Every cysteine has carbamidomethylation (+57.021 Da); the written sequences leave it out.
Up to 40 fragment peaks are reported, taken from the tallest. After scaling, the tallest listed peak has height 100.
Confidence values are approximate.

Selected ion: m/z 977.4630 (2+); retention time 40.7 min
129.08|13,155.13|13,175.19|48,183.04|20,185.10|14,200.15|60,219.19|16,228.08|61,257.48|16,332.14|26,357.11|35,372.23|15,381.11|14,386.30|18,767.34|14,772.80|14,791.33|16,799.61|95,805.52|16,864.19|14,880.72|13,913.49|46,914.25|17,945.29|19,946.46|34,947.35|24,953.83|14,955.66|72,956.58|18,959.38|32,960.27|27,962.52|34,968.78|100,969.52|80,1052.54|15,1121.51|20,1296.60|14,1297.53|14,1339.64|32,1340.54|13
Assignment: unidentified

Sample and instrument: The sample comes from Homo sapiens. Recorded for this sample: run type: fraction series; strain: HCCLM3; material: cultured cells; health: hepatocellular carcinoma; medium: DMEM with 10% fetal bovine serum; extract: whole-cell lysate tryptic peptides, high-pH reversed-phase fractionated; fraction: 4. Digestion was done with trypsin. Mass spectrometer: Q Exactive HF. Fragmentation method: HCD. Low-resolution MS/MS; allow 0.5 m/z on fragment masses.